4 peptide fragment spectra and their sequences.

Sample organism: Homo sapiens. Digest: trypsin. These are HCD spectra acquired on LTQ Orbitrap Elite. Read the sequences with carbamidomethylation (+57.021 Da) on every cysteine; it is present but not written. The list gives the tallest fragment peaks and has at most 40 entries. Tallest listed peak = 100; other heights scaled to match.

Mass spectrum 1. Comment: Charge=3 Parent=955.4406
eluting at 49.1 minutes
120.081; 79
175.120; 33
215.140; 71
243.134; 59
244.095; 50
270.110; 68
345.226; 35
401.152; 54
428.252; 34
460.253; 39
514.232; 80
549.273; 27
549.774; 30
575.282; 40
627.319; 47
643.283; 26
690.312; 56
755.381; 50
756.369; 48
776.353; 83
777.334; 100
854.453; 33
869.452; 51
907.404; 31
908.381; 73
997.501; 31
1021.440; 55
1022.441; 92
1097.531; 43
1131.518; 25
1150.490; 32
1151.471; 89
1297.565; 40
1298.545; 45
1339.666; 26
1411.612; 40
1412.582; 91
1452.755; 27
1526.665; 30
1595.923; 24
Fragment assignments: 175.12: y1 | 345.23: y3 | 460.25: y4 | 575.28: y5 | 690.31: y6 | 777.33: y7 | 908.38: y8 | 1022.44: y9 | 1151.47: y10 | 1298.55: y11 | 1412.58: y12 | 243.13: b2 | 643.28: b6 | 756.37: b7 | 869.45: b8 | 997.50: b9 | 1339.67: b12 | 1452.76: b13 | 215.14: a2 | 244.10: NE internal | 270.11: PGD internal | 401.15: PGDM internal | 627.32: PGDMLL internal | 120.08: imm. F
Candidates:
  IEPGDMLLQVNEINFENMSN[Deamidated]DDAVR (confidence 0.95)
Mass error: -0.2 ppm | Species: Homo sapiens

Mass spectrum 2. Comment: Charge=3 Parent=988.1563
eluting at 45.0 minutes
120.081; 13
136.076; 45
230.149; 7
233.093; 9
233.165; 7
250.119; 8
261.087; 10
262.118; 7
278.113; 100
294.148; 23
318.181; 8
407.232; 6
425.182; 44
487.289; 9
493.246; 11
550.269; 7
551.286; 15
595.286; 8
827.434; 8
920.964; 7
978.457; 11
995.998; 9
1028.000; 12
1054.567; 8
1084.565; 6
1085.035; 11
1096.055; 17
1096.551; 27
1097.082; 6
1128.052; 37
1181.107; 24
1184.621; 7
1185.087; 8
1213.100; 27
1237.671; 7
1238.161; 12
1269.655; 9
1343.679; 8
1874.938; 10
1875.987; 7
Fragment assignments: 294.15: y2 | 407.23: y3 | 551.29: y5 | 827.43: y7 | 1054.57: y10 | 1185.09: y22++ | 1343.68: y25++ | 230.15: y2-CH4SO | 487.29: y5-CH4SO | 318.18: FLG internal | 120.08: imm. F | 136.08: imm. Y
Candidates:
  HHFLGICIVGQSNDRGDGGIYIGSIM[Oxidation]K at M+2 (confidence 0.90)
Species: Homo sapiens

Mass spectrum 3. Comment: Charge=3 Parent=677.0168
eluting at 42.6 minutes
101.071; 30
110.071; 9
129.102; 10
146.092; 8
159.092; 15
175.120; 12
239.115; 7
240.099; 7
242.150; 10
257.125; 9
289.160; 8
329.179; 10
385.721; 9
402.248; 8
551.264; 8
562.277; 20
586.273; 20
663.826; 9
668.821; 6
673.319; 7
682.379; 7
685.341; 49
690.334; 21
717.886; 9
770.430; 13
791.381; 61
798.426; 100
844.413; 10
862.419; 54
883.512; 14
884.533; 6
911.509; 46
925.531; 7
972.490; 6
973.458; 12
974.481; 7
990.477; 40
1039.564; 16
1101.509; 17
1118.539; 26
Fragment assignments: 175.12: y1 | 289.16: y2 | 402.25: y3 | 562.28: y4 | 690.33: y5 | 791.38: y6 | 862.42: y7 | 990.48: y8 | 1118.54: y9 | 586.27: b5 | 685.34: b6 | 798.43: b7 | 911.51: b8 | 1039.56: b9 | 844.41: y7-H2O | 973.46: y8-NH3 | 1101.51: y9-NH3 | 551.26: y9-NH3++ | 101.07: a2 | 770.43: a7 | 883.51: a8 | 242.15: IQ internal | 257.13: QQ internal | 159.09: imm. W
Candidates:
  AGRWDVLIQQATQCLNR (confidence 0.99)
Mass error: -1.8 ppm | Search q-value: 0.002 | Species: Homo sapiens

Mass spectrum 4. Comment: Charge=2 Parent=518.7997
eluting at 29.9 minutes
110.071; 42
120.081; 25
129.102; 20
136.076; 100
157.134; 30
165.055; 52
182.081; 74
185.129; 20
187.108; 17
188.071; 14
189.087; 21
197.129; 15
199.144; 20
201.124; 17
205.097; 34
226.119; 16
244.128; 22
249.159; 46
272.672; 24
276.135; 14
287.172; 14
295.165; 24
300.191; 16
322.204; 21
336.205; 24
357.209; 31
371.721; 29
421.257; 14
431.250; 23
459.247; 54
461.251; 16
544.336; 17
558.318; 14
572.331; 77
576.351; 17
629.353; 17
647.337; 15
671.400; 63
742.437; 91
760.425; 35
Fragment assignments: 182.08: y1 | 295.17: y2 | 185.13: b2 | 459.25: b4 | 572.33: b5 | 671.40: b6 | 336.21: b6++ | 742.44: b7 | 371.72: b7++ | 157.13: a2 | 431.25: a4 | 544.34: a5 | 421.26: HLVA internal | 110.07: imm. H | 136.08: imm. Y
Candidates:
  LAHHLVALY (confidence 0.99)
Mass error: -1.6 ppm | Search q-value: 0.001 | Species: Homo sapiens